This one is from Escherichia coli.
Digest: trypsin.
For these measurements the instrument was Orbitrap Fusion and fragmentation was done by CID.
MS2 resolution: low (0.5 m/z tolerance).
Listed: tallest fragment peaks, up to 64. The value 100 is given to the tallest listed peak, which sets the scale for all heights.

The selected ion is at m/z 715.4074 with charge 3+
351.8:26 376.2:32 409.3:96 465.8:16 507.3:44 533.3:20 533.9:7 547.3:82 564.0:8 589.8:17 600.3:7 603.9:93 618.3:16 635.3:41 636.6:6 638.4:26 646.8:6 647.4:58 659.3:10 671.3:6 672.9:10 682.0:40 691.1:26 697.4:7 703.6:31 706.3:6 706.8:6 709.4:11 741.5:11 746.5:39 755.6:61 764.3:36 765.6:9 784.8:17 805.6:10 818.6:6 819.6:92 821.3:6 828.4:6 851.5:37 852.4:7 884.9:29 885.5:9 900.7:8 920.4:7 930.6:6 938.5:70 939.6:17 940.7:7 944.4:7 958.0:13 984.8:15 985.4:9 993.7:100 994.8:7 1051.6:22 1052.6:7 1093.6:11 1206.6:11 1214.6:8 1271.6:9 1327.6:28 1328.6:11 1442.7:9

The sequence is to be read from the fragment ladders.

The precursor, m/z 715.4074 with charge state 3+, has neutral mass 2143.200 Da.

The y series goes from the C-terminus, and its starting value is water plus a proton (19.018):
y1 376.2: +357.2 = K(+229.16)
y2 507.3: +131.1 = M
y3 635.3: +128.0 = Q
y4 764.3: +129.0 = E
y5 851.5: +87.2 = S
y6 938.5: +87.0 = S
y7 1051.6: +113.1 = L/I
y8 1214.6: +163.0 = Y
y9 1327.6: +113.0 = L/I
y10 1442.7: +115.1 = D
What is left from the last y ion to MH+: 701.5 = perhaps D + K(+229.16), after taking off the terminal +229.16 (order unknown)

b series from the N-terminal end, starting value H+ (1.007):
b? 930.6: +929.6 = a gap, left open
b? 1093.6: +163.0 = Y
b? 1206.6: +113.0 = L/I

Together the steps give {701.5}DLYLSSEQMK(+229.16), with each open stretch written as its mass. L stands for leucine or isoleucine, which have the same mass.

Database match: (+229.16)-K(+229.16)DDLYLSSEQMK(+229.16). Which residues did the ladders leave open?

(+229.16)-K(+229.16)D accounts for the 701.5 gap (calc. 701.448).
Total: 2143.180 Da calculated, 2143.200 Da from the precursor.

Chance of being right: 99%
Interpreted peaks: b3^2 at 409.3 | b6^2 at 603.9 | b10^2 at 819.6 | b5^2 at 547.3 | y6 at 938.5 | b9^2 at 755.6 | b7^2 at 647.4 | y2 at 507.3 | y3 at 635.3 | b8-18^2 at 682.0 | b9-18^2 at 746.5 | y5 at 851.5 | y4 at 764.3 | y1 at 376.2 | b11^2 at 884.9 | y9 at 1327.6 | b2^2 at 351.8 | b8^2 at 691.1 | b7-18^2 at 638.4 | y7 at 1051.6 | y6 isotope at 939.6 | b4^2 at 465.8 | y3-17 at 618.3 | p-18^3 at 709.4 | b5 at 1093.6 | y9 isotope at 1328.6 | b6 at 1206.6 | y10 at 1442.7 | y8 at 1214.6 | y6-18 at 920.4 | y7 isotope at 1052.6 | y5 isotope at 852.4 | b4 at 930.6